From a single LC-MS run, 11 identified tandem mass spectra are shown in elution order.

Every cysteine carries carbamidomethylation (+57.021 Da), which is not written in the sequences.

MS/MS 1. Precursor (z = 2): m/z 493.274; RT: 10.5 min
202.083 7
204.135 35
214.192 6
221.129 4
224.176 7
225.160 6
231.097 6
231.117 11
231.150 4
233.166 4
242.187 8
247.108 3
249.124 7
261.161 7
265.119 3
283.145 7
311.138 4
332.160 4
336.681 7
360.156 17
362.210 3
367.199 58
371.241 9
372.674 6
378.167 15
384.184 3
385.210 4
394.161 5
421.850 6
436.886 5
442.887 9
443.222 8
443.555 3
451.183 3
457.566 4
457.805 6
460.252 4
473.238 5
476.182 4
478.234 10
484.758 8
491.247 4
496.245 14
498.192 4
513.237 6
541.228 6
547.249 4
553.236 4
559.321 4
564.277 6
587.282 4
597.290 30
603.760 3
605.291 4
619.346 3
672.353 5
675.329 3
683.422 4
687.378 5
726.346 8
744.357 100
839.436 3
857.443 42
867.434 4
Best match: KIFTEYGK (99%)
Bonds covered: 7 of 7
Ion assignments: 204.135 = y2; 367.199 = y3; 496.245 = y4; 597.290 = y5; 744.357 = y6; 857.443 = y7; 242.187 = b2; 619.346 = b5; 839.436 = b7; 478.234 = y4-H2O; 726.346 = y6-H2O; 224.176 = b2-H2O; 225.160 = b2-NH3; 371.241 = b3-H2O; 214.192 = a2; 484.758 = precursor-NH3++; 221.129 = internal FT-CO; 231.097 = internal TE; 233.166 = internal IF-CO; 249.124 = internal FT; 261.161 = internal IF; 360.156 = internal FTE-H2O; 362.210 = internal IFT; 378.167 = internal FTE; 394.161 = internal TEY; 451.183 = internal TEYG; 541.228 = internal FTEY

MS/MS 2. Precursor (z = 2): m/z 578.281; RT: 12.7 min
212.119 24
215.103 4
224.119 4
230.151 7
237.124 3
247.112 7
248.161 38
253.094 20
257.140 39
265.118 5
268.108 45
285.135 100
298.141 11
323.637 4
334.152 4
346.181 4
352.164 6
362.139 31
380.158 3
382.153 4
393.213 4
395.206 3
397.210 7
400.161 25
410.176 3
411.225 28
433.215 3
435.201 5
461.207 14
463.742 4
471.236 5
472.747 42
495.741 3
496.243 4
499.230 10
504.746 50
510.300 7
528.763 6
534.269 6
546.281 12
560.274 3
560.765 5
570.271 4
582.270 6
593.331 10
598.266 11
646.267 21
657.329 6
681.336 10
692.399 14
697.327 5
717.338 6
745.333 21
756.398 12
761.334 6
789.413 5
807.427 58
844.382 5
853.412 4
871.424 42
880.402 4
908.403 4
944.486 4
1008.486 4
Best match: FHDVM[+15.9949]VYTK (99%)
Bonds covered: 7 of 8
Ion assignments: 248.161 = y2; 411.225 = y3; 657.329 = y5; 756.398 = y6; 871.424 = y7; 1008.486 = y8; 504.746 = y8++; 285.135 = b2; 400.161 = b3; 499.230 = b4; 646.267 = b5; 323.637 = b5++; 745.333 = b6; 908.403 = b7; 230.151 = y2-H2O; 393.213 = y3-H2O; 593.331 = y5-CH4SO; 692.399 = y6-CH4SO; 807.427 = y7-CH4SO; 853.412 = y7-H2O; 944.486 = y8-CH4SO; 472.747 = y8-CH4SO++; 495.741 = y8-H2O++; 382.153 = b3-H2O; 582.270 = b5-CH4SO; 681.336 = b6-CH4SO; 257.140 = a2; 471.236 = a4; 717.338 = a6; 880.402 = a7; 546.281 = precursor-CH4SO++; 215.103 = internal DV; 237.124 = internal YT-CO; 247.112 = internal VM[+15.9949]; 253.094 = internal HD; 265.118 = internal YT; 346.181 = internal VM[+15.9949]V; 352.164 = internal HDV; 362.139 = internal DVM[+15.9949]; 410.176 = internal M[+15.9949]VY; 461.207 = internal DVM[+15.9949]V

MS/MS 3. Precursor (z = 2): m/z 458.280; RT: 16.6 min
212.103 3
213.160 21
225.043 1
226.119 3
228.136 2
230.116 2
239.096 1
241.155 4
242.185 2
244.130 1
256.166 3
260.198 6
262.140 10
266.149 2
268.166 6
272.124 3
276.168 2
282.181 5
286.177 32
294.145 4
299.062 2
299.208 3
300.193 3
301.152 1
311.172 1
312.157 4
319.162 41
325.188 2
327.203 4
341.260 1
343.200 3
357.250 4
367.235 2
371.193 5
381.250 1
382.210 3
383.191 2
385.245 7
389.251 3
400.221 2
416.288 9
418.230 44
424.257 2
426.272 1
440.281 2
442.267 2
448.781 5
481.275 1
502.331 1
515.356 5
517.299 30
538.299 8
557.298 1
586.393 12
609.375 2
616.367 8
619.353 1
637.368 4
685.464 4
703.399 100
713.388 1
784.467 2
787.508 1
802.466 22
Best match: IVSVVVGDK (99%)
Bonds covered: 7 of 8
Ion assignments: 262.140 = y2; 319.162 = y3; 418.230 = y4; 517.299 = y5; 616.367 = y6; 703.399 = y7; 802.466 = y8; 213.160 = b2; 300.193 = b3; 244.130 = y2-H2O; 301.152 = y3-H2O; 400.221 = y4-H2O; 343.200 = y7-H2O++; 282.181 = b3-H2O; 381.250 = b4-H2O; 256.166 = internal VVG; 268.166 = internal VSV-H2O; 272.124 = internal VGD; 286.177 = internal VSV; 371.193 = internal VVGD; 385.245 = internal VSVV

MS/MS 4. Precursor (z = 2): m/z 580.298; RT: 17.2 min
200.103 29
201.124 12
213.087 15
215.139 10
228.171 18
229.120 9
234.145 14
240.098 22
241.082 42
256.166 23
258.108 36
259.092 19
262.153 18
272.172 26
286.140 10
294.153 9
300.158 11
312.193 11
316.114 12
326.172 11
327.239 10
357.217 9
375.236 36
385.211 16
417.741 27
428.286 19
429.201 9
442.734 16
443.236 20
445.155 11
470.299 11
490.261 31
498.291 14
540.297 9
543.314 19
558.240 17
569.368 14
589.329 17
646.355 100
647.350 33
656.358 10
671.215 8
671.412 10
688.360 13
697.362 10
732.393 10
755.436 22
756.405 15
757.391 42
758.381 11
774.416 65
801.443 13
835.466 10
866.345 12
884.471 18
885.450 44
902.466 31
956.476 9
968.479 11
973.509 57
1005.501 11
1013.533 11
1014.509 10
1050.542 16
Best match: VKVELGEEEQ (90%)
Bonds covered: 6 of 9
Ion assignments: 228.171 = b2; 327.239 = b3; 569.368 = b5; 755.436 = b7; 884.471 = b8; 442.734 = b8++; 1013.533 = b9; 258.108 = y2-H2O; 259.092 = y2-NH3

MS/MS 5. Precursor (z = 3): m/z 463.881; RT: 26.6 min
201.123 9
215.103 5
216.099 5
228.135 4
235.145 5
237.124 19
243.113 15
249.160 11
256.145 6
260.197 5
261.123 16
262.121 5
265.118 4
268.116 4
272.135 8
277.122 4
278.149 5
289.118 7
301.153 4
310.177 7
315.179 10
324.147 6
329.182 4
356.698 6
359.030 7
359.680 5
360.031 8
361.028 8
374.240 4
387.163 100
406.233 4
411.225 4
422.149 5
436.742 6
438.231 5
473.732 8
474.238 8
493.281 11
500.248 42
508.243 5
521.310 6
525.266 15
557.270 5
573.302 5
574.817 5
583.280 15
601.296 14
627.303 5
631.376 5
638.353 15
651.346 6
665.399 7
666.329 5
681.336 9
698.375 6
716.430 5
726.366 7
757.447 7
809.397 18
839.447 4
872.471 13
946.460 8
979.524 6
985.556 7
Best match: CPWHGACFNIK (90%)
Bonds covered: 6 of 10
Ion assignments: 260.197 = y2; 374.240 = y3; 521.310 = y4; 681.336 = y5; 809.397 = y7; 946.460 = y8; 473.732 = y8++; 474.238 = y8++ isotope

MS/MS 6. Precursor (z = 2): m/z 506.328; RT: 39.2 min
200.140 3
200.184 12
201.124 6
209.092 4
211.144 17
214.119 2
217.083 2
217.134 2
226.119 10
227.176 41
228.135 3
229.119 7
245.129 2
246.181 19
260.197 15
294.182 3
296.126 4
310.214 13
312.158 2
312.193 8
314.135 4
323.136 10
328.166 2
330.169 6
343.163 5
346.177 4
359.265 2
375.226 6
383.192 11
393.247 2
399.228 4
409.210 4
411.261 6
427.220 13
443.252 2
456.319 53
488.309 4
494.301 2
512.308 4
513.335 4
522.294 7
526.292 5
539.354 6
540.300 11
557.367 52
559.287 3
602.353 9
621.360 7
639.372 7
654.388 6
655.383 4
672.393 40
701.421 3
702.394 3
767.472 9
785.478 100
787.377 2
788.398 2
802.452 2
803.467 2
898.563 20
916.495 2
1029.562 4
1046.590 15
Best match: LLLDTPIVK (99%)
Bonds covered: 7 of 8
Ion assignments: 246.181 = y2; 359.265 = y3; 456.319 = y4; 557.367 = y5; 672.393 = y6; 785.478 = y7; 898.563 = y8; 227.176 = b2; 539.354 = y5-H2O; 654.388 = y6-H2O; 767.472 = y7-H2O; 201.124 = internal LD-CO; 211.144 = internal PI; 217.083 = internal DT; 229.119 = internal LD; 294.182 = internal TPI-H2O; 296.126 = internal DTP-H2O; 310.214 = internal PIV; 312.158 = internal LDT-H2O; 312.193 = internal TPI; 314.135 = internal DTP; 330.169 = internal LDT; 411.261 = internal TPIV; 427.220 = internal LDTP; 443.252 = internal LLDT

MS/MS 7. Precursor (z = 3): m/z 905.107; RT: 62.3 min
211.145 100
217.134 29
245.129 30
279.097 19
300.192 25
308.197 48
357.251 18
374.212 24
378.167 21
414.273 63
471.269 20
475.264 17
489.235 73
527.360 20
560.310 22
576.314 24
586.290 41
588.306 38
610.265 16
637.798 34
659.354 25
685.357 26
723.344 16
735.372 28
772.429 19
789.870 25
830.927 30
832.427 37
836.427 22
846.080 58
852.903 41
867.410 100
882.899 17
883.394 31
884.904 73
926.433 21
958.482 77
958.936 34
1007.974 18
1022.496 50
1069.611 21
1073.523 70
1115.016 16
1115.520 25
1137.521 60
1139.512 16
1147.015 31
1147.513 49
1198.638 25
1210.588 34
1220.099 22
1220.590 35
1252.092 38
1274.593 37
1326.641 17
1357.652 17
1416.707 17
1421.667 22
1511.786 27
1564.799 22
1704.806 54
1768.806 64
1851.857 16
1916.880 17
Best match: IPPIYDVFPSYFHNGEIYDDSPK (90%)
Bonds covered: 9 of 22
Ion assignments: 1137.521 = y10; 1274.593 = y11; 637.798 = y11++; 1421.667 = y12; 1768.806 = y15; 884.904 = y15++; 1007.974 = y17++; 1147.015 = y19++; 1252.092 = y21++; 867.410 = y22+++; 211.145 = b2; 308.197 = b3; 374.212 = internal PIY; 471.269 = internal PPIY; 586.290 = internal PPIYD; 588.306 = internal PIYDV; 1147.513 = y19++ isotope

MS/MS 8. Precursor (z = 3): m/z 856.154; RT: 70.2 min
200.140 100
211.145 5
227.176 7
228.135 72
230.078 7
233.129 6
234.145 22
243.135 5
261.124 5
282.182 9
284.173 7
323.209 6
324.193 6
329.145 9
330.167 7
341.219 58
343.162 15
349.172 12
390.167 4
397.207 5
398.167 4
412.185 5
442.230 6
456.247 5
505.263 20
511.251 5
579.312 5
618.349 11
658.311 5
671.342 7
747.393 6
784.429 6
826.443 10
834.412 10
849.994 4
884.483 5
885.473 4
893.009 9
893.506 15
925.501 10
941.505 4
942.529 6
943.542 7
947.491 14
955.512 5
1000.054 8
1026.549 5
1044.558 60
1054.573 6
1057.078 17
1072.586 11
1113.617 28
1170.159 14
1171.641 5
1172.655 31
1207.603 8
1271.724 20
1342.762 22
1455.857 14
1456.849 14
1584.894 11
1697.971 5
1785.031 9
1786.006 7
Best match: NLILNDVSLELAVKPLSEIGVDSK (99%)
Bonds covered: 17 of 23
Ion assignments: 234.145 = y2; 349.172 = y3; 505.263 = y5; 618.349 = y6; 747.393 = y7; 1044.558 = y10; 1172.655 = y11; 1271.724 = y12; 1342.762 = y13; 1455.857 = y14; 1584.894 = y15; 1697.971 = y16; 893.009 = y17++; 1000.054 = y19++; 1057.078 = y20++; 1113.617 = y21++; 1170.159 = y22++; 228.135 = b2; 341.219 = b3; 1026.549 = y10-H2O; 784.429 = y15-NH3++; 323.209 = b3-H2O; 324.193 = b3-NH3; 200.140 = a2; 211.145 = internal PL; 227.176 = internal LI; 230.078 = internal ND; 243.135 = internal LE; 329.145 = internal NDV; 330.167 = internal SLE; 343.162 = internal LND; 442.230 = internal LNDV; 456.247 = internal ILND; 893.506 = y17++ isotope; 1456.849 = y14 isotope

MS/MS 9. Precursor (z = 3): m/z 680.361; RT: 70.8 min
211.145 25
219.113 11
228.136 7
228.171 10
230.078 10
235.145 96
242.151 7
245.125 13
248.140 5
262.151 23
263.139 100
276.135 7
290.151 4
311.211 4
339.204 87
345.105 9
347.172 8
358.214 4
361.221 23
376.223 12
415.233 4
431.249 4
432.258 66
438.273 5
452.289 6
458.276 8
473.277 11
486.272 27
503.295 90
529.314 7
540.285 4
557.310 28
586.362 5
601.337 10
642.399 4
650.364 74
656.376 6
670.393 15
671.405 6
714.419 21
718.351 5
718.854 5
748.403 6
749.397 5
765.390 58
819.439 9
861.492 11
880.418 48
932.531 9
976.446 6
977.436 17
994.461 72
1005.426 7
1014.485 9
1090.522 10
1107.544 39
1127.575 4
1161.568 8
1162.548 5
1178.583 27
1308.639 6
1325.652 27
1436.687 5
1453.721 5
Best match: VYIPLQFALNDDFAAVSR (99%)
Bonds covered: 15 of 17
Ion assignments: 262.151 = y2; 361.221 = y3; 432.258 = y4; 503.295 = y5; 650.364 = y6; 765.390 = y7; 880.418 = y8; 994.461 = y9; 1107.544 = y10; 1178.583 = y11; 1325.652 = y12; 1453.721 = y13; 263.139 = b2; 376.223 = b3; 473.277 = b4; 586.362 = b5; 714.419 = b6; 861.492 = b7; 932.531 = b8; 415.233 = y4-NH3; 486.272 = y5-NH3; 976.446 = y9-H2O; 977.436 = y9-NH3; 1090.522 = y10-NH3; 1436.687 = y13-NH3; 718.351 = y13-H2O++; 358.214 = b3-H2O; 235.145 = a2; 211.145 = internal IP; 219.113 = internal FA; 228.136 = internal LN; 230.078 = internal ND; 242.151 = internal LQ; 248.140 = internal QF-CO; 276.135 = internal QF; 290.151 = internal FAA; 339.204 = internal PLQ; 345.105 = internal NDD; 347.172 = internal QFA; 452.289 = internal IPLQ; 557.310 = internal PLQFA; 670.393 = internal PLQFAL; 718.854 = y13-H2O++ isotope

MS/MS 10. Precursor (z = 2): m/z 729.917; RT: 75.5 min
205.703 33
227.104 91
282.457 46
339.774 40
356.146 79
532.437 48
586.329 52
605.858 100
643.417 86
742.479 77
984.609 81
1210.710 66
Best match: FTPEELVAQLLAK (90%)
Bonds covered: 4 of 12
Ion assignments: 643.417 = y6; 742.479 = y7; 984.609 = y9; 1210.710 = y11; 605.858 = y11++; 227.104 = internal PE; 356.146 = internal PEE

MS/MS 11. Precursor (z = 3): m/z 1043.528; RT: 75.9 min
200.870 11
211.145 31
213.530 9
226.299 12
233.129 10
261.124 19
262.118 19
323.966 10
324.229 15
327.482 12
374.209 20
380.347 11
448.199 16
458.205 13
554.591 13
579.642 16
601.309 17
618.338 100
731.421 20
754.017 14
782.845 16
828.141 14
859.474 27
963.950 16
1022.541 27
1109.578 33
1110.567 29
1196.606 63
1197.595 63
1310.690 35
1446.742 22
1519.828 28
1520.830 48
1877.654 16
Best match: FNWLDKYQTSYYPLLSSYQLPFAQR (90%)
Bonds covered: 9 of 24
Ion assignments: 618.338 = y5; 731.421 = y6; 859.474 = y7; 1022.541 = y8; 1109.578 = y9; 1196.606 = y10; 1519.828 = y13; 262.118 = b2; 448.199 = b3; 601.309 = y5-NH3; 211.145 = internal PL; 233.129 = internal YP-CO; 261.124 = internal YP; 324.229 = internal PLL; 374.209 = internal YPL; 1520.830 = y13 isotope

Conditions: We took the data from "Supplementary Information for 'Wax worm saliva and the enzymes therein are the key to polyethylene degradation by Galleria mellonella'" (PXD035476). Species of origin: Galleria mellonella. The study asks whether wax worm (Galleria mellonella larva) saliva and its enzymes oxidize and depolymerize polyethylene. Saliva proteins were profiled by shotgun proteomics, and fractions from size exclusion and ion exchange chromatography were analysed to narrow down candidate oxidases. Sample conditions: material: saliva; time: larva; medium: beeswax. Enzyme used for proteolysis: trypsin. Measured on Q Exactive HF.